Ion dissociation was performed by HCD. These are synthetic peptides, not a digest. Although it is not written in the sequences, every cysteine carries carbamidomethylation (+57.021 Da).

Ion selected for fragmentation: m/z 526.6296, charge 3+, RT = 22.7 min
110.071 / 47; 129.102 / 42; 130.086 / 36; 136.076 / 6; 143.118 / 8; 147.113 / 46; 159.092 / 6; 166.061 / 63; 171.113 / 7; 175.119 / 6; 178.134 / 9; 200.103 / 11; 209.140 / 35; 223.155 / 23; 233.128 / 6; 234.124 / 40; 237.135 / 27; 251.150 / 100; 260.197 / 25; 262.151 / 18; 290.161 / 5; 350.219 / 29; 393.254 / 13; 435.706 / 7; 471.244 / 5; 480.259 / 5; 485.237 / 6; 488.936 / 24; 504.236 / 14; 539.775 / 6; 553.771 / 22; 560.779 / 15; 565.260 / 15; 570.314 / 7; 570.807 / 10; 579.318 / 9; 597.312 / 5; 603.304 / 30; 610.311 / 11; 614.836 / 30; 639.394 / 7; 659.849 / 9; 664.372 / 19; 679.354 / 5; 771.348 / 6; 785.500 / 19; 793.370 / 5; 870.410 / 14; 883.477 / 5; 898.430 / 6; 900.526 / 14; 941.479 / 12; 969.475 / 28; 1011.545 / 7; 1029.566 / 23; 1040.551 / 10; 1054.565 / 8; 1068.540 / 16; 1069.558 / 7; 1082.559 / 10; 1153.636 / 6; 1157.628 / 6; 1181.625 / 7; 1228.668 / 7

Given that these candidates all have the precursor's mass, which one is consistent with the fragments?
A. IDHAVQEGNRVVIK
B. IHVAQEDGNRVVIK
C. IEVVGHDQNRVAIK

Answer: B
Ion types: b and y; matched: 8 for A, 16 for B and 3 for C.

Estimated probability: 0.99
Matched peaks: 110.071 [imm. H], 129.102 [y1-18], 130.086 [y1-17], 143.118 [internal-VA-28], 147.113 [y1], 171.113 [internal-VA], 200.103 [internal-AQ], 209.140 [internal-HV-28], 223.155 [a2], 237.135 [internal-HV], 251.150 [b2], 260.197 [y2], 350.219 [b3], 393.254 [y7^2+], 488.936 [y13^3+], 560.779 [b10^2+], 570.314 [y10-18^2+], 570.807 [y10-17^2+], 579.318 [y10^2+], 610.311 [b11^2+], 614.836 [y11^2+], 659.849 [b12^2+], 664.372 [y12^2+], 785.500 [y7], 900.526 [y8], 1029.566 [y9], 1157.628 [y10], 1228.668 [y11]